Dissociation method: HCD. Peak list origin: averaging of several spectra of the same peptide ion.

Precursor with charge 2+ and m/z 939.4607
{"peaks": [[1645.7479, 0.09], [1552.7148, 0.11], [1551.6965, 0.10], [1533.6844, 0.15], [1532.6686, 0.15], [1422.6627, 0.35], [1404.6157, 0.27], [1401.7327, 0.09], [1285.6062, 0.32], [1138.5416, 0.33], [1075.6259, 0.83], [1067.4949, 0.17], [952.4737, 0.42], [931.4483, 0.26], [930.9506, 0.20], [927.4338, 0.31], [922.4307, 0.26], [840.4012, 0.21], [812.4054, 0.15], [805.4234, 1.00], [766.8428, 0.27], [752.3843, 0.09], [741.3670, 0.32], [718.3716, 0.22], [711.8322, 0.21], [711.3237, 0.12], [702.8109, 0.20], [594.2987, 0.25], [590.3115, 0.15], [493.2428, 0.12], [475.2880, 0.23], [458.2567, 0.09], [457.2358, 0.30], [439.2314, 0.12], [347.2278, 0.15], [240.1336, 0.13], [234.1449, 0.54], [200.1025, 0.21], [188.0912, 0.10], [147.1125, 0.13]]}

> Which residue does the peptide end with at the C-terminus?
K, lysine.

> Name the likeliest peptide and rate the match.
AQKEHFANGGTFDQISK (prob. 99%)

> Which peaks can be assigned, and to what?
147.1125: y1; 200.1025: b2; 234.1449: y2; 347.2278: y3; 439.2314: b4-H2O; 457.2358: b4; 458.2567: y4-NH3; 475.2880: y4; 590.3115: y5; 594.2987: b5; 741.3670: b6; 812.4054: b7; 930.9506: p-NH3++; 931.4483: p-NH3++ M+1; 952.4737: y9; 1533.6844: y14-NH3

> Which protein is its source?
Sulfate-binding protein (sbp, P0AG78), residues 312 to 328.

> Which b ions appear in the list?
b2, b4, b5, b6 and b7.

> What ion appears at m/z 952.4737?
The peak at m/z 952.4737 is y9: the last 9 residues (GGTFDQISK), charge 1+.

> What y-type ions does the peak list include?
y1, y2, y3, y4, y5 and y9.